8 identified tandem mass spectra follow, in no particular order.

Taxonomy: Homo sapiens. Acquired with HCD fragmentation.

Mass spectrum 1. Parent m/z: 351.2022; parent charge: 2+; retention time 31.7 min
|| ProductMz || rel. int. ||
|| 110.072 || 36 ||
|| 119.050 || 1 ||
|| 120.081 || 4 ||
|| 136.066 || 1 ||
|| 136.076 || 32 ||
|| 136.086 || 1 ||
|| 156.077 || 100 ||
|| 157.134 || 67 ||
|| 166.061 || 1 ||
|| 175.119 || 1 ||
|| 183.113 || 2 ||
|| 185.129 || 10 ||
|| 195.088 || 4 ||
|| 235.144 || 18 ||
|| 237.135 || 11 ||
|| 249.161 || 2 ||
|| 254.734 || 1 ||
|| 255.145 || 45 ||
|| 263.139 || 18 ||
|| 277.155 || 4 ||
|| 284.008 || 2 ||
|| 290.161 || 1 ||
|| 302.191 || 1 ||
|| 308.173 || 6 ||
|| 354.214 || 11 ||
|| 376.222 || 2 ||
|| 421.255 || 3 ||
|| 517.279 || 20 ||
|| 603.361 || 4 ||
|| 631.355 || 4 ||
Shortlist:
* ALYVVH (prob. 0.95)
Ions assigned: 110.072 is Imm-H | 136.076 is Imm-Y | 156.077 is y(1) | 157.134 is a(2) | 185.129 is b(2) | 235.144 is int YV-CO | 237.135 is y(2)-H2O | 249.161 is int LY-CO | 255.145 is y(2) | 263.139 is int YV | 277.155 is int LY | 354.214 is y(3) | 376.222 is int LYV | 517.279 is y(4)

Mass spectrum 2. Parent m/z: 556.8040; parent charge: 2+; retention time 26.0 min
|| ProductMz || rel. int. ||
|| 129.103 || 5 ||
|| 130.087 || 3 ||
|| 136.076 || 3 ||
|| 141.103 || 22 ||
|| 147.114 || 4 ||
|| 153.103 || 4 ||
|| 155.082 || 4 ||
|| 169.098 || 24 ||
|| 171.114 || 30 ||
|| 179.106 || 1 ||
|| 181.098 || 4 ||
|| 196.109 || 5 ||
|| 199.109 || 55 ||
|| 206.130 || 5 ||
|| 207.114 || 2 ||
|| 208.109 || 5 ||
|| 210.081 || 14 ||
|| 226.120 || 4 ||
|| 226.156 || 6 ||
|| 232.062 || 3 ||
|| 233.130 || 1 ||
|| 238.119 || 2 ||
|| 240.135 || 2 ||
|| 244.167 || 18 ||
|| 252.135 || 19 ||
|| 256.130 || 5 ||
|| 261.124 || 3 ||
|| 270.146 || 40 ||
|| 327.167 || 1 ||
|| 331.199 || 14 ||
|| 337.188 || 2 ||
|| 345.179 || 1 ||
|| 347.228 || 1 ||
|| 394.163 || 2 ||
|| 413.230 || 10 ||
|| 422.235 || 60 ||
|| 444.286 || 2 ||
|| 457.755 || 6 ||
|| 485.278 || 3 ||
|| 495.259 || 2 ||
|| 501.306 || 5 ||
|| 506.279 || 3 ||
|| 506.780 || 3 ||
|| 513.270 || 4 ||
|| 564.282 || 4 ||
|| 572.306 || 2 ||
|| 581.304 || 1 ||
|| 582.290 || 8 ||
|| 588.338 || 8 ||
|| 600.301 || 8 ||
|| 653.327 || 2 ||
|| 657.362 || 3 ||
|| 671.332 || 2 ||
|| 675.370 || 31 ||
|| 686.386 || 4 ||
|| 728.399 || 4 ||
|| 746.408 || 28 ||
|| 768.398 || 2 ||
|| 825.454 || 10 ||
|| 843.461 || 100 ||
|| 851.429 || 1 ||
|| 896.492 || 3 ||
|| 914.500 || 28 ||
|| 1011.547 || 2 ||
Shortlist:
* TPAPASSGLSPK (prob. 0.99)
Ions assigned: 129.103 is y(1)-H2O | 130.087 is y(1)-NH3 | 141.103 is int PA-CO | 147.114 is y(1) | 169.098 is int PA | 171.114 is a(2) | 181.098 is b(2)-H2O | 199.109 is b(2) | 226.156 is y(2)-H2O | 238.119 is int PAS-H2O | 240.135 is int APA | 244.167 is y(2) | 252.135 is b(3)-H2O | 256.130 is int PAS | 270.146 is b(3) | 327.167 is int APAS | 331.199 is y(3) | 337.188 is int PAPA | 345.179 is int SSGL | 413.230 is y(9)-H2O^2 | 422.235 is y(9)^2 | 444.286 is y(4) | 457.755 is y(10)^2 | 501.306 is y(5) | 506.279 is y(11)^2 | 506.780 is y(11)^2 M+1 | 513.270 is int PASSGL | 588.338 is y(6) | 657.362 is y(7)-H2O | 675.370 is y(7) | 728.399 is y(8)-H2O | 746.408 is y(8) | 825.454 is y(9)-H2O | 843.461 is y(9) | 851.429 is b(10)-H2O | 896.492 is y(10)-H2O | 914.500 is y(10) | 1011.547 is y(11)

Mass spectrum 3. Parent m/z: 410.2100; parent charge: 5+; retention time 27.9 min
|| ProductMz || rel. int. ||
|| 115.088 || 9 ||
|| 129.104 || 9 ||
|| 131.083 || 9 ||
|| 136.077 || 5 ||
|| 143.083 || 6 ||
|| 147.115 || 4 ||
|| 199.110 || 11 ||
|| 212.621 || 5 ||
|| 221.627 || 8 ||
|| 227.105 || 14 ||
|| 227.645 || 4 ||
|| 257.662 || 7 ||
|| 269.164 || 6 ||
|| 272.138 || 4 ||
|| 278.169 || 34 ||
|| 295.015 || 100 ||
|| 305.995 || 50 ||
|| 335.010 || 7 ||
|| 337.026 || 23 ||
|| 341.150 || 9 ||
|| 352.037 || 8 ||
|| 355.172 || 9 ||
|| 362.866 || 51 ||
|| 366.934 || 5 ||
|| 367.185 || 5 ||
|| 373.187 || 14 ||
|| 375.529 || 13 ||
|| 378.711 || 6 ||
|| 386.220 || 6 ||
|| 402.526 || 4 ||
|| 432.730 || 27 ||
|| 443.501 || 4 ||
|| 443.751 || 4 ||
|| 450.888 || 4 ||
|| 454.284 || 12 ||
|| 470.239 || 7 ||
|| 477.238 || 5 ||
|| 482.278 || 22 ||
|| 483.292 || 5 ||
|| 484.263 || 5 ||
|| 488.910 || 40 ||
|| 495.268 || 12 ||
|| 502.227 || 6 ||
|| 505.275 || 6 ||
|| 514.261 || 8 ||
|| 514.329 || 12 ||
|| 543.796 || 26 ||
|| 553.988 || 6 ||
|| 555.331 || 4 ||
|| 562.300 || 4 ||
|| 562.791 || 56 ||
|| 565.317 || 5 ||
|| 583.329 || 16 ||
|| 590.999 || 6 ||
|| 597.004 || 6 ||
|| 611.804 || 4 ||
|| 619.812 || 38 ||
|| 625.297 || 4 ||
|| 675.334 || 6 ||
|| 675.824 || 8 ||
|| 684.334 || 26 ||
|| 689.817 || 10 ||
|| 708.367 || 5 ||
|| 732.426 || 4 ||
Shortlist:
* TDRPLPENPYHSRPRPD (prob. 0.99)
Ions assigned: 136.077 is Imm-Y | 341.150 is int PEN | 373.187 is b(3) | 375.529 is y(9)^3 | 432.730 is y(7)^2 | 470.239 is b(4) | 482.278 is int DRPL | 488.910 is y(12)^3 | 514.261 is y(8)^2 | 555.331 is a(5) | 562.791 is y(9)^2 | 565.317 is b(5)-H2O | 583.329 is b(5) | 619.812 is y(10)^2 | 675.334 is y(11)-H2O^2 | 675.824 is y(11)-NH3^2 | 684.334 is y(11)^2

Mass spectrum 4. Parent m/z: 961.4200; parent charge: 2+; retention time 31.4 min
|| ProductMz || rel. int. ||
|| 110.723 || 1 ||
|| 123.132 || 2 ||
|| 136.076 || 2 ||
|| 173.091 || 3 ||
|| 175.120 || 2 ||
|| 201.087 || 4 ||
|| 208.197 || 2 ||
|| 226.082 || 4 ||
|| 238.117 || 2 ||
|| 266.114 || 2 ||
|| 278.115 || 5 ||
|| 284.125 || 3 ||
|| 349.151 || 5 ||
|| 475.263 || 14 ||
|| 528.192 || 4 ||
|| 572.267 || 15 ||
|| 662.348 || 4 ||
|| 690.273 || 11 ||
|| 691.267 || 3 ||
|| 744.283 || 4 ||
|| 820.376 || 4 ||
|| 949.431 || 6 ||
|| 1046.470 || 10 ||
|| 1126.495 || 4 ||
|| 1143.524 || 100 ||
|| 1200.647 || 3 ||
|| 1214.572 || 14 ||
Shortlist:
* ETAENYAPPETEDVSNR (prob. 0.90)
Ions assigned: 136.076 is Imm-Y | 173.091 is int TA | 175.120 is y(1) | 201.087 is int AE | 278.115 is int NY | 284.125 is b(3)-H2O | 349.151 is int NYA | 475.263 is y(4) | 528.192 is b(5)-NH3 | 572.267 is y(10)^2 | 690.273 is b(6)-H2O | 691.267 is b(6)-NH3 | 820.376 is y(7) | 949.431 is y(8) | 1046.470 is y(9) | 1126.495 is y(10)-NH3 | 1143.524 is y(10) | 1214.572 is y(11)

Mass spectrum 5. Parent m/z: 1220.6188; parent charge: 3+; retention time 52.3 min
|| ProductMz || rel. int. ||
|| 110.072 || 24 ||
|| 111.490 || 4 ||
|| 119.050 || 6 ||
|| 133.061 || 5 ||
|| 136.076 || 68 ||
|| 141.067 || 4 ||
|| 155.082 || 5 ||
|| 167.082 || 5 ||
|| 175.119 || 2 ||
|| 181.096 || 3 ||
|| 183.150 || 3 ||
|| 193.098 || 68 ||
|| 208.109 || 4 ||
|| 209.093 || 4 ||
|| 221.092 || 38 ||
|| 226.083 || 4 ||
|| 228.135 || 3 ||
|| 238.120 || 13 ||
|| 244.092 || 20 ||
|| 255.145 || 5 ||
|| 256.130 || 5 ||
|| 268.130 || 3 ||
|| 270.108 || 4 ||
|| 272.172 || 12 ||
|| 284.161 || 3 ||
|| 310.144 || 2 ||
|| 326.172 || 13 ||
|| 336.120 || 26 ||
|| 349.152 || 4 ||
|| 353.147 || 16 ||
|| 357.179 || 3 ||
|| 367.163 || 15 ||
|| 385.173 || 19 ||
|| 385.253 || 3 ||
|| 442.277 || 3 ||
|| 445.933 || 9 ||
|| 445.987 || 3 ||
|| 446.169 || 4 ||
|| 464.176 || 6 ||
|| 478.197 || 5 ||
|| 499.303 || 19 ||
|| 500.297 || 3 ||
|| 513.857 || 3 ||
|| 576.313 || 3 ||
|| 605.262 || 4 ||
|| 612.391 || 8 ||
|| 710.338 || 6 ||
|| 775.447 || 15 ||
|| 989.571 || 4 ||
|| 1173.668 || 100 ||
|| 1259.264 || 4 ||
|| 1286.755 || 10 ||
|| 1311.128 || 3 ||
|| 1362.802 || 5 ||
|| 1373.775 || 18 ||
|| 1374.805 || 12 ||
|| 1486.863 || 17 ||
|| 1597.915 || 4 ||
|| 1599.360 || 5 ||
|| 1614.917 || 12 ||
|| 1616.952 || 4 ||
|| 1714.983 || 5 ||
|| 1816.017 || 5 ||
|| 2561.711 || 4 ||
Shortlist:
* GYDQPGTEPLDLHNNGHTVQLSLPSTLYLGGLPR (prob. 0.90)
Ions assigned: 110.072 is Imm-H | 136.076 is Imm-Y | 155.082 is int PG | 175.119 is y(1) | 193.098 is a(2) | 221.092 is b(2) | 228.135 is int VQ | 238.120 is int PGT-H2O | 244.092 is int DQ | 255.145 is y(2)-NH3 | 256.130 is int PGT | 272.172 is y(2) | 326.172 is int PLD | 336.120 is b(3) | 385.173 is int PGTE | 385.253 is y(3) | 442.277 is y(4) | 446.169 is b(4)-H2O | 464.176 is b(4) | 499.303 is y(5) | 576.313 is int PLDLH | 612.391 is y(6) | 775.447 is y(7) | 989.571 is y(9) | 1173.668 is y(11) | 1286.755 is y(12) | 1373.775 is y(13) | 1486.863 is y(14) | 1597.915 is y(15)-NH3 | 1614.917 is y(15)

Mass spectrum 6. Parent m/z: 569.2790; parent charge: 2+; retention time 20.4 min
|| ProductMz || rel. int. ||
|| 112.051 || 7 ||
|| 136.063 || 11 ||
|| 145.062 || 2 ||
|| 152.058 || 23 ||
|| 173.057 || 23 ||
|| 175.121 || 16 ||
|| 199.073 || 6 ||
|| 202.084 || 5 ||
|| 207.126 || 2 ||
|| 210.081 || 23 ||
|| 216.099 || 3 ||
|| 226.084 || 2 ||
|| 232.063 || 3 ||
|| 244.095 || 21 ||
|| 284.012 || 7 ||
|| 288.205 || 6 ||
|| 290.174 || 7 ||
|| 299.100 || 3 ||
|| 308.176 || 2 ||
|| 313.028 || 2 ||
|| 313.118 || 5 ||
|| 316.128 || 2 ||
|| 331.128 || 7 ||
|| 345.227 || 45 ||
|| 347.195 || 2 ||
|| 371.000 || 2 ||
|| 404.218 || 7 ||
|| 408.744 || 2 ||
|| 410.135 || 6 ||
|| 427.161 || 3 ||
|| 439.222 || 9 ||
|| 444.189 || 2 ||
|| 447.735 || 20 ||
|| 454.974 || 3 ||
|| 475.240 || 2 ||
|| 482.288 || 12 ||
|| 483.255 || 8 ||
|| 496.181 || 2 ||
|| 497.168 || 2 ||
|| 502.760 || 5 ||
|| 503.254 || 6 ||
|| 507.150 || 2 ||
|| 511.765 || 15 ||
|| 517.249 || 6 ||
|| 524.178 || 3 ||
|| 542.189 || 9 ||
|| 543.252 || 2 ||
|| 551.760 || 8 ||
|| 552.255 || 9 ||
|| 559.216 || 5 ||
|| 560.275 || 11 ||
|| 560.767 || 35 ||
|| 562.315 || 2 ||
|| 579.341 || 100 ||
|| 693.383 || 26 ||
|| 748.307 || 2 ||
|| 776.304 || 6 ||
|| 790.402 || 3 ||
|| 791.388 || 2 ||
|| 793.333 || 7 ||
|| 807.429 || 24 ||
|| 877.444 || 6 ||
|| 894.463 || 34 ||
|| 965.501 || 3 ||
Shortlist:
* DGASNNPHGLR (prob. 0.99)
Ions assigned: 145.062 is a(2) | 173.057 is b(2) | 175.121 is y(1) | 202.084 is int SN | 216.099 is a(3) | 226.084 is b(3)-H2O | 244.095 is b(3) | 288.205 is y(2) | 290.174 is y(5)^2 | 308.176 is int HGL | 313.118 is b(4)-H2O | 316.128 is int SNN | 331.128 is b(4) | 345.227 is y(3) | 347.195 is y(6)^2 | 404.218 is y(7)^2 | 427.161 is b(5)-H2O | 439.222 is y(8)-NH3^2 | 447.735 is y(8)^2 | 482.288 is y(4) | 483.255 is y(9)^2 | 502.760 is y(10)-H2O^2 | 503.254 is y(10)-NH3^2 | 511.765 is y(10)^2 | 542.189 is b(6)-NH3 | 559.216 is b(6) | 560.275 is parent-H2O^2 | 560.767 is parent-NH3^2 | 562.315 is y(5)-NH3 | 579.341 is y(5) | 693.383 is y(6) | 776.304 is b(8)-NH3 | 790.402 is y(7)-NH3 | 793.333 is b(8) | 807.429 is y(7) | 894.463 is y(8) | 965.501 is y(9)

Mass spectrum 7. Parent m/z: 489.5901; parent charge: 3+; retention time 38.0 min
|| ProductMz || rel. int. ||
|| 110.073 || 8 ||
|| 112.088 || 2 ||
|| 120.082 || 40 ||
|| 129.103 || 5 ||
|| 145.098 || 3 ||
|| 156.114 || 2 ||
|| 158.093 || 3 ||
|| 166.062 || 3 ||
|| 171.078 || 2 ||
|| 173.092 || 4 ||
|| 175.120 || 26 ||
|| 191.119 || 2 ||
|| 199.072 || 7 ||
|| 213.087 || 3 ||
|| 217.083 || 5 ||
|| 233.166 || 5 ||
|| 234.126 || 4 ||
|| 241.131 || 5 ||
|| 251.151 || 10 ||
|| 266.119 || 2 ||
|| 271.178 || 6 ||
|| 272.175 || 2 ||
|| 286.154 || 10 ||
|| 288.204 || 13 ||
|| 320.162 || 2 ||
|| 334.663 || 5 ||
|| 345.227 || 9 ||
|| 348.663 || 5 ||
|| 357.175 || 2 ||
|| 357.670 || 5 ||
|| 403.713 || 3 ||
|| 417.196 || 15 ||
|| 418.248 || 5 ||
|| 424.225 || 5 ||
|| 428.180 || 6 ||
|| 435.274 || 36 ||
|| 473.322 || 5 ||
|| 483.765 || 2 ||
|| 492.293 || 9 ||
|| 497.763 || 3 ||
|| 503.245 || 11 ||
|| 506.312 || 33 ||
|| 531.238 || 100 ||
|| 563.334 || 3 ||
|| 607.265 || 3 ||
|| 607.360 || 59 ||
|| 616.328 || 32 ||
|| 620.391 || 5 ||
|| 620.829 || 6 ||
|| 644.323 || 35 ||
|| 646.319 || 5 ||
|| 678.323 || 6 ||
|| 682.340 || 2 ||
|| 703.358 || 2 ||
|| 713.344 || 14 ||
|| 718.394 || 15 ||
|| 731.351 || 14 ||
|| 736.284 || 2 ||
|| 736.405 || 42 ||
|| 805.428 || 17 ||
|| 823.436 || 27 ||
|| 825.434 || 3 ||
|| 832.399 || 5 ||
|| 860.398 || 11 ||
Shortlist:
* REMNLSETAFIR (prob. 0.99)
Ions assigned: 112.088 is Imm-R-NH3 | 120.082 is Imm-F | 145.098 is int TA-CO | 158.093 is y(1)-NH3 | 173.092 is int TA | 175.120 is y(1) | 199.072 is int SE-H2O | 217.083 is int SE | 266.119 is b(4)^2 | 271.178 is y(2)-NH3 | 286.154 is b(2) | 288.204 is y(2) | 320.162 is int TAF | 357.175 is b(6)-H2O^2 | 357.670 is b(6)-NH3^2 | 403.713 is y(7)-NH3^2 | 417.196 is b(3) | 418.248 is y(3)-NH3 | 435.274 is y(3) | 503.245 is a(4) | 506.312 is y(4) | 531.238 is b(4) | 607.360 is y(5) | 616.328 is a(5) | 644.323 is b(5) | 703.358 is a(6) | 713.344 is b(6)-H2O | 718.394 is y(6)-H2O | 731.351 is b(6) | 736.405 is y(6) | 805.428 is y(7)-H2O | 823.436 is y(7) | 832.399 is a(7) | 860.398 is b(7)

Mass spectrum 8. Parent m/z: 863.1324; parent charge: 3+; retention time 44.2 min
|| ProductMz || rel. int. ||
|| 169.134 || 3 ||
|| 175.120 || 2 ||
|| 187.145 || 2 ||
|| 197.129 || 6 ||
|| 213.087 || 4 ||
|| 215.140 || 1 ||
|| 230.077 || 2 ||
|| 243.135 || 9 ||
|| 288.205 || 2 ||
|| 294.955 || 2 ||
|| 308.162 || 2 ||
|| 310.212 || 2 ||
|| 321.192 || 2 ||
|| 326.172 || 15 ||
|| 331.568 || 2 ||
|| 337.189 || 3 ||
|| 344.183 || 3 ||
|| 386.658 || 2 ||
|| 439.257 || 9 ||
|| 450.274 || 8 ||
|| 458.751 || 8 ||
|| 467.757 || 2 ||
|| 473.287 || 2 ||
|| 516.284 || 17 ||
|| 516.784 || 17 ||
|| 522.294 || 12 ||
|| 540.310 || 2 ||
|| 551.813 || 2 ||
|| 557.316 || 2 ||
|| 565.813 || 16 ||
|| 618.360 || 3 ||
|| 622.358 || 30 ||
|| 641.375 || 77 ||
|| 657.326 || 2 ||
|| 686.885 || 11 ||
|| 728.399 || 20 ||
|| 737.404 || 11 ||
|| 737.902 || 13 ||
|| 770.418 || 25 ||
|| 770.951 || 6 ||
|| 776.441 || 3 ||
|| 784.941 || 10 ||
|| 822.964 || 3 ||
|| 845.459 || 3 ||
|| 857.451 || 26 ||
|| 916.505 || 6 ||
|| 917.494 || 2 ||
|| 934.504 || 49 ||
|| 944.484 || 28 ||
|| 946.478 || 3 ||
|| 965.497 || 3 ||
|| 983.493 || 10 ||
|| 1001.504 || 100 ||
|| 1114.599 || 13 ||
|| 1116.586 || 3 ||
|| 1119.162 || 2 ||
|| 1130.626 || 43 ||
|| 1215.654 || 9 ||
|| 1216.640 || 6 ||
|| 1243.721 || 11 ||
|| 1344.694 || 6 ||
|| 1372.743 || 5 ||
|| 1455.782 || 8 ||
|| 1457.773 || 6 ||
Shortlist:
* LPAPAPASASAPVLETLGSSEPAGGALR (prob. 0.95)
Ions assigned: 169.134 is int PV-CO | 175.120 is y(1) | 187.145 is int TL-CO | 197.129 is int PV | 215.140 is int TL | 243.135 is int LE | 288.205 is y(2) | 310.212 is int PVL | 321.192 is y(7)^2 | 326.172 is int LET-H2O | 337.189 is int PAPA | 344.183 is int LET | 439.257 is int PVLE | 450.274 is b(5) | 473.287 is y(5) | 540.310 is int PVLET | 618.360 is b(7) | 641.375 is y(7) | 770.418 is y(8) | 776.441 is b(9) | 845.459 is b(10)-H2O | 857.451 is y(9) | 916.505 is b(11)-H2O | 934.504 is b(11) | 944.484 is y(10) | 983.493 is y(11)-H2O | 1001.504 is y(11) | 1114.599 is y(12) | 1130.626 is b(13) | 1215.654 is y(13) | 1243.721 is b(14) | 1344.694 is y(14) | 1372.743 is b(15) | 1455.782 is b(16)-H2O | 1457.773 is y(15)